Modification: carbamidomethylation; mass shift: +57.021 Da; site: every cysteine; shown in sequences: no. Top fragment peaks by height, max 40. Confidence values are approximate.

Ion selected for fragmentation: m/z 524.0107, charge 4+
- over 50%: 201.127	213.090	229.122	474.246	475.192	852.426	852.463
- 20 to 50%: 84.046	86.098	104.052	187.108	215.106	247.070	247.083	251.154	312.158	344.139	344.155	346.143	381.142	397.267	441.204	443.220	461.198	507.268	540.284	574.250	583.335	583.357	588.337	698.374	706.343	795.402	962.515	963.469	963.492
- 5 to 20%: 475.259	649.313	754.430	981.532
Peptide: MDIDVPDVEVQGPDWHLK
Probability: 90%
Modified residues: none
Chemical formula: C93H141N23O30S
Monoisotopic mass: 2091.9935 Da
Precursor error: +9.6 ppm
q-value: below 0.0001
Organism: Homo sapiens
Measured neutral mass: 2092.014 Da
Order not fixed by the main ion series: M1-D2, I3-D4, P6-E9, V10-Q11, W15-K18
Peak assignments:
86.10 immonium L/I
104.05 immonium M
247.07 b2
475.19 b4
540.28 y9²⁺
574.25 b5
583.34 y4
698.37 y5
795.40 y6
852.43 y7
963.47 y8-NH3

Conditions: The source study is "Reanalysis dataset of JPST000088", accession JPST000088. Taxon: Homo sapiens. Digestion: trypsin. The mass spectrometer used for acquisition was TripleTOF 5600.